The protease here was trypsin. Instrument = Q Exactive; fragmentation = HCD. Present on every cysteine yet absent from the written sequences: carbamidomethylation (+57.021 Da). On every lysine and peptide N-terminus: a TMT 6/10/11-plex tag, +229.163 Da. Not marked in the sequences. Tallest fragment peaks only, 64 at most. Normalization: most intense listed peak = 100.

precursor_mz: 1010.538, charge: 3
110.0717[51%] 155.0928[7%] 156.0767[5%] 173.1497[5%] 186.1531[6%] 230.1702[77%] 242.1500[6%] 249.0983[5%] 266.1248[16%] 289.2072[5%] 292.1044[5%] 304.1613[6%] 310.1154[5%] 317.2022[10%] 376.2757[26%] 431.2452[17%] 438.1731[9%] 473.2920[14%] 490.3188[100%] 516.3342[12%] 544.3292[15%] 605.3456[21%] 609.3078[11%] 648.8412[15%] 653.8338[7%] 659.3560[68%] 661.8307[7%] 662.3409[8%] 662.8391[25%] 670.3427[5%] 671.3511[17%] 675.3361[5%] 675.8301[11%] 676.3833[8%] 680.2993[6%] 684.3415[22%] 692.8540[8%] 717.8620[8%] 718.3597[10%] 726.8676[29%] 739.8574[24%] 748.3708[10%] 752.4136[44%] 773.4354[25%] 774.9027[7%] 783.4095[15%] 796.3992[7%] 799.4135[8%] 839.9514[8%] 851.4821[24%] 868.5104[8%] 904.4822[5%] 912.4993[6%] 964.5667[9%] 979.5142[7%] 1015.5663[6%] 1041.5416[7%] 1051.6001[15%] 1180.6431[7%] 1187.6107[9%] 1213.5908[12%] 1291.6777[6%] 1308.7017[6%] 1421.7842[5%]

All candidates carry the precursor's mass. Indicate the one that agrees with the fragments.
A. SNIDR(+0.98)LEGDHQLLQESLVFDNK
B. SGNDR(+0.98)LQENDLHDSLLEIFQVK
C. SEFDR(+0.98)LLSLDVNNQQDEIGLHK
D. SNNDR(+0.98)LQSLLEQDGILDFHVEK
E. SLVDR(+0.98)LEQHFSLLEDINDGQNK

Best fit: A
Looking at matched b and y ions, we get 16 for A, 2 for B, 2 for C, 4 for D and 5 for E.

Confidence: fairly high, 85%
Peak annotations: imm H at 110.07 | tag ion at 230.17 | internal QL at 242.15 | internal HQ at 266.12 | a1 at 289.21 | internal GDH at 310.12 | b1 at 317.20 | y1 at 376.28 | b2 at 431.25 | internal GDHQ at 438.17 | y2-NH3 at 473.29 | y2 at 490.32 | a3 at 516.33 | b3 at 544.33 | y3 at 605.35 | b4 at 659.36 | b10-H2O++ at 675.34 | b10-NH3++ at 675.83 | b10++ at 684.34 | b11-NH3++ at 739.86 | b11++ at 748.37 | y4 at 752.41 | b12-NH3++ at 796.40 | b5-NH3 at 799.41 | y5 at 851.48 | b6-NH3 at 912.50 | y6 at 964.57 | b7-NH3 at 1041.54 | y7 at 1051.60 | y8 at 1180.64 | b9-NH3 at 1213.59 | y9-NH3 at 1291.68 | y9 at 1308.70 | y10 at 1421.78